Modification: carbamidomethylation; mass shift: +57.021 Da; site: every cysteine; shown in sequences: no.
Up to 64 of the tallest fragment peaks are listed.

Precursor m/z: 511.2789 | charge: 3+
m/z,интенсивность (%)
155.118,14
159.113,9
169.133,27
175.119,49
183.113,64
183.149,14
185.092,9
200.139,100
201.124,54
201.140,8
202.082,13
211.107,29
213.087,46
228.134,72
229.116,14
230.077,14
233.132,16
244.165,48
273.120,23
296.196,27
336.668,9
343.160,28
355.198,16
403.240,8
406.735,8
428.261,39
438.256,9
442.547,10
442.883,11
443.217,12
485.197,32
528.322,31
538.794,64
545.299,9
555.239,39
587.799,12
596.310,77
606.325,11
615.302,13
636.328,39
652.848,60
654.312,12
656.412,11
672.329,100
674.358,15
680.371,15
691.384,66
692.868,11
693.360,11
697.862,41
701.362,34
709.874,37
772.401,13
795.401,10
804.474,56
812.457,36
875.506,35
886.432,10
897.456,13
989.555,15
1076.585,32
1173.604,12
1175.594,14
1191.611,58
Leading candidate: INIDSNALYRQPK - near certain, 99%
PTMs: none
Molecular formula: C67H110N20O21
Mass error: -0.4 ppm
Explained intensity: 57%
Bonds covered: 11 of 12
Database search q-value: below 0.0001
Source protein: Succinate--CoA ligase [ADP-forming] subunit beta (sucC, P53593)
Location: 216-228
Precursor neutral mass: 1530.815 Da
Order not fixed by the main ion series: R10-Q11
Peaks accounted for: 200.139 (a_2+), 596.310 (y_10++), 228.134 (b_2+), 691.384 (y_5+), 538.794 (y_9++), 652.848 (y_11++), 1191.611 (y_10+), 804.474 (y_6+), 201.124 (int ID-CO), 244.165 (y_2+), 636.328 (b_11-NH3++), 709.874 (y_12++), 875.506 (y_7+), 701.362 (y_12-NH3++), 1076.585 (y_9+), 528.322 (y_4+), 211.107 (b_2-NH3+), 343.160 (int NID), 273.120 (int SNA), 355.198 (y_3-NH3+), 989.555 (y_8+), 674.358 (y_5-NH3+), 229.116 (int ID), 202.082 (int SN), 1173.604 (y_10-H2O+), 587.799 (y_10-NH3++), 693.360 (b_12++), 438.256 (y_7++)

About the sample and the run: The sample comes from Pseudomonas aeruginosa PAO1. The sample: material: cells; medium: M9 minimal medium; time: 16 h (mid-log phase). The proteins underwent trypsin digestion. Source instrument: Q Exactive.